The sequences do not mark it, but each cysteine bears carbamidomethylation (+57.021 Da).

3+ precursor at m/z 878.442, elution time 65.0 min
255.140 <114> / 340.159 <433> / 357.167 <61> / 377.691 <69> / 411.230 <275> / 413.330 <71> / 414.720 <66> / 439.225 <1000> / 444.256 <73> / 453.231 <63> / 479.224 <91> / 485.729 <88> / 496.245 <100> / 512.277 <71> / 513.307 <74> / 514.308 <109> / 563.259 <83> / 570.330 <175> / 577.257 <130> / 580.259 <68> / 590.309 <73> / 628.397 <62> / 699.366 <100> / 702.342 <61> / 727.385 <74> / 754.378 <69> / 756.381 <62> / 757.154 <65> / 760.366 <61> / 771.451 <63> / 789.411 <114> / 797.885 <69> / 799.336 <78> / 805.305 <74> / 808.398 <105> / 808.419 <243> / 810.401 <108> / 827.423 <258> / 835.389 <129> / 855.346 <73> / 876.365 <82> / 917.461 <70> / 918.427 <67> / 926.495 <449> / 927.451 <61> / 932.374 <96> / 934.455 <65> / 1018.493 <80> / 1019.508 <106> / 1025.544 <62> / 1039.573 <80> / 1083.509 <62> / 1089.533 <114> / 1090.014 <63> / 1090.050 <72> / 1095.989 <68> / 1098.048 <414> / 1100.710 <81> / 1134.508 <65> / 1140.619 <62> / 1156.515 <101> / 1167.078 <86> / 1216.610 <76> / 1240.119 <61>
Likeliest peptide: [+26.0157]-AGGAGVPAFYTPTGYGTLVQEGGAPIR
Estimated probability: 0.90
PTMs: an acetaldehyde adduct on the N-terminus | Theoretical neutral mass: 2632.3286 Da | Intensity explained: 58% | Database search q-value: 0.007
Ion assignments: 439.225 -> b6, 926.495 -> y9, 340.159 -> b5, 1098.048 -> y21++, 411.230 -> a6, 827.423 -> y8, 808.419 -> y16++, 570.330 -> y6, 577.257 -> internal PTGYGT, 1089.533 -> y21-NH3++, 810.401 -> y8-NH3, 699.366 -> y7, 479.224 -> internal PAFY, 1167.078 -> y23-H2O++, 1018.493 -> b11, 1039.573 -> y10, 1216.610 -> b13, 513.307 -> y5, 917.461 -> b10, 754.378 -> b9, 1140.619 -> y11, 1240.119 -> y25++

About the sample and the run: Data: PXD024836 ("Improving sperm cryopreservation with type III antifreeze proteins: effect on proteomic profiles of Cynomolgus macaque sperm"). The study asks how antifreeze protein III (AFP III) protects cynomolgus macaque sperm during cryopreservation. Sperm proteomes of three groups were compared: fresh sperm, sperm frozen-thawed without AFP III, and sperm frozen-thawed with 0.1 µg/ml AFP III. Sample conditions: organism: Macaca fascicularis; material: sperm. The peptides come from proteins digested with trypsin. Instrument = timsTOF Pro.